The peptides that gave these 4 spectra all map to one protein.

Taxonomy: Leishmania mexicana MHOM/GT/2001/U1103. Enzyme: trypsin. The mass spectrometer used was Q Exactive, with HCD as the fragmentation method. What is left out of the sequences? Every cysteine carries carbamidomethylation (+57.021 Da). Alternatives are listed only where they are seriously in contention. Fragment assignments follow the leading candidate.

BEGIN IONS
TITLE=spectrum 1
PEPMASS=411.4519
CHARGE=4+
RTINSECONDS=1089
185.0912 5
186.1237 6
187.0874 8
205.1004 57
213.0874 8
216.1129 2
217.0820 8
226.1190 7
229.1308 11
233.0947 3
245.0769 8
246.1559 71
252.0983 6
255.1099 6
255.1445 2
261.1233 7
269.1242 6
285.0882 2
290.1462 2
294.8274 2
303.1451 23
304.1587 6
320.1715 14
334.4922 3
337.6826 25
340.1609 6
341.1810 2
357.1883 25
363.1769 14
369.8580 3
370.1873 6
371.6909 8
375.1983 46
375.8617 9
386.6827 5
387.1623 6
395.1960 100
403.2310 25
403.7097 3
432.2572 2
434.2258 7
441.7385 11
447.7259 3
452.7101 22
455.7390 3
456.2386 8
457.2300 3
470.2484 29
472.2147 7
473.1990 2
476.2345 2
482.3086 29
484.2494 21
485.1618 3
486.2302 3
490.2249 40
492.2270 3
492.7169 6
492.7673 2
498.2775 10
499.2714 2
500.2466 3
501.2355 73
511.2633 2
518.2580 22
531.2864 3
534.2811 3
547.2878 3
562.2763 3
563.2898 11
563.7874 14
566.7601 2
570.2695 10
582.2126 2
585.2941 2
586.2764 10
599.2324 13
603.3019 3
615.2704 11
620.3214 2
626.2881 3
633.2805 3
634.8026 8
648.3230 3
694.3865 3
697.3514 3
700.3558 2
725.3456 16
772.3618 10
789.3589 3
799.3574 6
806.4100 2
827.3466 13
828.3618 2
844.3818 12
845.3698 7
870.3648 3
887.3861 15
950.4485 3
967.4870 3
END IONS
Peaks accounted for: 246.16: y2 +AR, 375.20: y3 +E, 490.22: y4 +D, 320.17: b2 +YR, 457.23: b3 +H, 586.28: b4 +E, 371.69: b5(2+) +R, 455.74: b7(2+) +PA, 304.16: b7(3+), 967.49: b8 +G, 484.25: b8(2+), 634.80: b10(2+) +WD, 229.13: y2-17, 357.19: y3-18, 472.21: y4-18, 473.20: y4-17, 303.15: b2-17, 725.35: b5-17, 363.18: b5-17(2+), 626.29: b10-17(2+), 226.12: int(PAG)
Interpretation: YRHERPAGWDEAR (0.99)

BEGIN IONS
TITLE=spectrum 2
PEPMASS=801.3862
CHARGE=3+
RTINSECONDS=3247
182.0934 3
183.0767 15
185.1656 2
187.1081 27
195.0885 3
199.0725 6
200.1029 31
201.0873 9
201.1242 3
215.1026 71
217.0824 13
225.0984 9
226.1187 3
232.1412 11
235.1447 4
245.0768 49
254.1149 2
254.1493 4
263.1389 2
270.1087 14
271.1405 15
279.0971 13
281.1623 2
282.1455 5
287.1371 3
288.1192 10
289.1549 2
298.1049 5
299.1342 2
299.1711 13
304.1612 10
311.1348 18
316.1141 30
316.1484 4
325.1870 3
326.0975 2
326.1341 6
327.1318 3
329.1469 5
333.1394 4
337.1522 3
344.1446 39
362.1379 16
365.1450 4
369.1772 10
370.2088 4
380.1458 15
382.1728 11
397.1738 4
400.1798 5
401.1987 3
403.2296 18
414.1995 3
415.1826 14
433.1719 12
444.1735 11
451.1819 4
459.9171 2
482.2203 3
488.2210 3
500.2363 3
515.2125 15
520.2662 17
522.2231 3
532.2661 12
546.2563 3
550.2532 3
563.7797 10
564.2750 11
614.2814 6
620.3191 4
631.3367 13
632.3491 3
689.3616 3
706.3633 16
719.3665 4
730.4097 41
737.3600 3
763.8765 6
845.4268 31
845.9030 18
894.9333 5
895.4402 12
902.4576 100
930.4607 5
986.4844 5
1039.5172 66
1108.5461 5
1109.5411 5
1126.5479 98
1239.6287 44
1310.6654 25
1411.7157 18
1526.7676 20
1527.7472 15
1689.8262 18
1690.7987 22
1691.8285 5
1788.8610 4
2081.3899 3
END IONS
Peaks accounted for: 304.16: y2 +ER, 403.23: y3 +V, 532.27: y4 +E, 631.34: y5 +V, 730.41: y6 +V, 845.43: y7 +D, 902.46: y8 +G, 1039.52: y9 +H, 520.27: y9(2+), 1126.55: y10 +S, 563.78: y10(2+), 1239.63: y11 +L, 620.32: y11(2+), 1310.67: y12 +A, 1411.72: y13 +T, 706.36: y13(2+), 763.88: y14(2+) +D, 1788.86: y16 +VY, 894.93: y16(2+), 930.46: y17(2+) +A, 215.10: b2 +VD, 344.14: b3 +E, 415.18: b4 +A, 614.28: b6 +QA, 287.14: y2-17, 1108.55: y10-18, 326.13: b3-18, 397.17: b4-18, 187.11: a2, 316.15: a3, 183.08: int(EA-18), 195.09: int(HG), 199.07: int(DT-18), 200.10: int(AQ), 201.09: int(EA), 201.12: int(LS), 217.08: int(DT), 225.10: int(SH), 235.14: int(VY-28), 245.08: int(DE), 263.14: int(VY), 270.11: int(DTA-18), 271.14: int(AQA), 279.10: int(YD), 288.12: int(DTA), 298.10: int(DEA-18), 299.17: int(QAV), 311.13: int(EAQ-18), 316.11: int(DEA), 329.15: int(EAQ), 370.21: int(AQAV), 380.15: int(YDT), 400.18: int(EAQA), 444.17: int(DEAQ), 451.18: int(YDTA), 1109.54: y10-18 isotope
Interpretation: VDEAQAVYDTALSHGDVVEVER (0.99)

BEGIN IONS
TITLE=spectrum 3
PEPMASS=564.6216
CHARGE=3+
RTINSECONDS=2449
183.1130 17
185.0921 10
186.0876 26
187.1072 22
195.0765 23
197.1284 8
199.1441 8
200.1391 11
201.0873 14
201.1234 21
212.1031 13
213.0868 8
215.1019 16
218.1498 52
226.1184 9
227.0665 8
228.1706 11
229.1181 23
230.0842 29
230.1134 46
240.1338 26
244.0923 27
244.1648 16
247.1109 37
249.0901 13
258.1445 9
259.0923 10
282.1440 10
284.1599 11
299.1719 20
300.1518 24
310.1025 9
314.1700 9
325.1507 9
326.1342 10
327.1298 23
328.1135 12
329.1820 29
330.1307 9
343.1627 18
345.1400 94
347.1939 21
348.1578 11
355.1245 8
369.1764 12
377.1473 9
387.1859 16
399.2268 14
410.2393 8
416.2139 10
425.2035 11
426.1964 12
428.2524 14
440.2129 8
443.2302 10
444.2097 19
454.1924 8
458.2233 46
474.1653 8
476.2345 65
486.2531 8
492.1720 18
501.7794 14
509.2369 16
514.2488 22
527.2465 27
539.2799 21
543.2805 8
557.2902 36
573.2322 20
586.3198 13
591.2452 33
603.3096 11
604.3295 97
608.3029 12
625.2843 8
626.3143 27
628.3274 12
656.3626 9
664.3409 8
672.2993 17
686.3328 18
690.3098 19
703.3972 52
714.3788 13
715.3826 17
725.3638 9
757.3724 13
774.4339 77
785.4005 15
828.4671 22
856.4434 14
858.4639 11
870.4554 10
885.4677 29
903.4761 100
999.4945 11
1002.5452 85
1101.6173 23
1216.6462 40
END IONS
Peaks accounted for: 218.15: y2 +AK, 347.19: y3 +E, 476.23: y4 +E, 604.33: y5 +K, 703.40: y6 +V, 774.43: y7 +A, 903.48: y8 +E, 1002.55: y9 +V, 501.78: y9(2+), 1101.62: y10 +V, 247.11: b2 +VM[Oxidation], 348.16: b3 +T, 591.25: b5 +QD, 690.31: b6 +V, 200.14: y2-18, 201.12: y2-17, 329.18: y3-18, 458.22: y4-18, 586.32: y5-18, 885.47: y8-18, 714.38: y13-18(2+), 183.11: b2-64, 284.16: b3-64, 527.25: b5-64, 573.23: b5-18, 626.31: b6-64, 672.30: b6-18, 187.11: int(DV-28), 199.14: int(VV), 201.09: int(EA), 212.10: int(TQ-18), 215.10: int(DV), 228.17: int(VK), 229.12: int(VE), 230.11: int(TQ), 240.13: int(KE-18), 244.09: int(QD), 249.09: int(M[Oxidation]T), 258.14: int(KE), 259.09: int(EE), 314.17: int(DVV), 327.13: int(TQD-18), 330.13: int(EEA), 343.16: int(QDV), 345.14: int(TQD), 369.18: int(KEE-18), 377.15: int(M[Oxidation]TQ), 387.19: int(KEE), 399.23: int(VVEA), 428.25: int(EAVK), 444.21: int(TQDV), 486.25: int(VKEE), 492.17: int(M[Oxidation]TQD)
Interpretation: VM[Oxidation]TQDVVEAVKEEAK (0.99)

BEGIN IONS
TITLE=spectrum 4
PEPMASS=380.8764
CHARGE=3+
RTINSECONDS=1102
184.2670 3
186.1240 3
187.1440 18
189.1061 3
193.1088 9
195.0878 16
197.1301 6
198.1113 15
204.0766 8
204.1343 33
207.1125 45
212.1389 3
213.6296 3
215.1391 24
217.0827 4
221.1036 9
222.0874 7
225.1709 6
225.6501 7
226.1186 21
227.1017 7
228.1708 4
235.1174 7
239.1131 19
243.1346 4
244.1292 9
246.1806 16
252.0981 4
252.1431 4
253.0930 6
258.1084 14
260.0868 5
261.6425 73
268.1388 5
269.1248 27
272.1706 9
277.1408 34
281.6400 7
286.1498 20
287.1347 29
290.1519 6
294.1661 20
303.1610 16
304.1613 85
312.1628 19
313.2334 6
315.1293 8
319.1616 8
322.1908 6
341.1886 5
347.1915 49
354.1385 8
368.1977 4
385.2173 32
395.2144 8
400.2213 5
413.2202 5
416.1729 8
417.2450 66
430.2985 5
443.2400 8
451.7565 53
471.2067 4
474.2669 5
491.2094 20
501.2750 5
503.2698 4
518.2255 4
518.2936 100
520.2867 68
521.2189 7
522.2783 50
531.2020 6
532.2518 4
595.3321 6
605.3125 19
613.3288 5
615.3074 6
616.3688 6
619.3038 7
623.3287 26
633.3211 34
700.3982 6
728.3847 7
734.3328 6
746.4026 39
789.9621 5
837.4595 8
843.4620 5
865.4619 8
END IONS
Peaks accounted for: 304.16: y2 +ER, 417.25: y3 +L, 518.29: y4 +T, 633.32: y5 +D, 746.40: y6 +L, 451.76: y7(2+) +R, 520.29: y8(2+) +H, 347.19: y8(3+), 239.11: b2 +TH, 395.21: b3 +R, 198.11: b3(2+), 623.33: b5 +LD, 312.16: b5(2+), 837.46: b7 +TL, 286.15: y2-18, 287.13: y2-17, 400.22: y3-17, 615.31: y5-18, 728.38: y6-18, 443.24: y7-17(2+), 221.10: b2-18, 189.11: b3-18(2+), 605.31: b5-18, 303.16: b5-18(2+), 595.33: a5, 187.14: int(TL-28), 197.13: int(TL-18), 215.14: int(TL), 217.08: int(DT), 243.13: int(LE), 294.17: int(HR), 385.22: int(RLD), 522.28: int(HRLD)
Interpretation: THRLDTLER (0.99)

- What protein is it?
  Paraflagellar rod component (LMXM_09_1320, E9AMY4).

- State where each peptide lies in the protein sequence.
  YRHERPAGWDEAR (71-83), VDEAQAVYDTALSHGDVVEVER (187-208), VMTQDVVEAVKEEAK (338-352), THRLDTLER (438-446).

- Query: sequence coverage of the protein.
  They cover 59 of 605 residues (10%).